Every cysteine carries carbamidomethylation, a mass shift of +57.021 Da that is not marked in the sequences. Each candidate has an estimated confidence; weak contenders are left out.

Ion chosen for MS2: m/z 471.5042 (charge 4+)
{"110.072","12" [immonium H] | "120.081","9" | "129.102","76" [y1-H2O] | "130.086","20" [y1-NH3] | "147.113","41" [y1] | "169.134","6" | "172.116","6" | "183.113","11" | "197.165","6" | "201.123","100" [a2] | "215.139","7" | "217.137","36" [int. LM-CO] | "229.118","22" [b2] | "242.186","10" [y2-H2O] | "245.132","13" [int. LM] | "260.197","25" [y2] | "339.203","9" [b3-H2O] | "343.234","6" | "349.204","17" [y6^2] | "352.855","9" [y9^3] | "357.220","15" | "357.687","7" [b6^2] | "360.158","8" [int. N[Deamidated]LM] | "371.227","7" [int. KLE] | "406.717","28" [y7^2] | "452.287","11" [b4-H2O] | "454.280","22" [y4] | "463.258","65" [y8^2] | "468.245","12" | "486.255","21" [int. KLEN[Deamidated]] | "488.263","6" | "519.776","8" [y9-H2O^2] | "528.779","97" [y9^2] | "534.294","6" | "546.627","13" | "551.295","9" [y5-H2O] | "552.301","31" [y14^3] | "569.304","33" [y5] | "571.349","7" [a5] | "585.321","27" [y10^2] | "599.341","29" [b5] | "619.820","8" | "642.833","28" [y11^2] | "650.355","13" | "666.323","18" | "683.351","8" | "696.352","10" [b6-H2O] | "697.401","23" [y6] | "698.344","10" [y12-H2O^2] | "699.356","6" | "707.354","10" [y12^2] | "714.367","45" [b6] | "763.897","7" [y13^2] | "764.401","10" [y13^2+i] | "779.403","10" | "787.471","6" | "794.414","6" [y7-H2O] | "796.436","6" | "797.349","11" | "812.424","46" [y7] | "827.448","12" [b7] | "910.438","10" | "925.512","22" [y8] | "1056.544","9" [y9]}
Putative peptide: DIKLEN[Deamidated]LMLDKDGHIK (0.50); alternatively DLKLEN[Deamidated]LMLDKDGHIK (0.50)
I/L variants: identical fragment masses.

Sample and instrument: Biological source: Homo sapiens. Proteins were subjected to digestion with trypsin. The peptide ions were fragmented by HCD.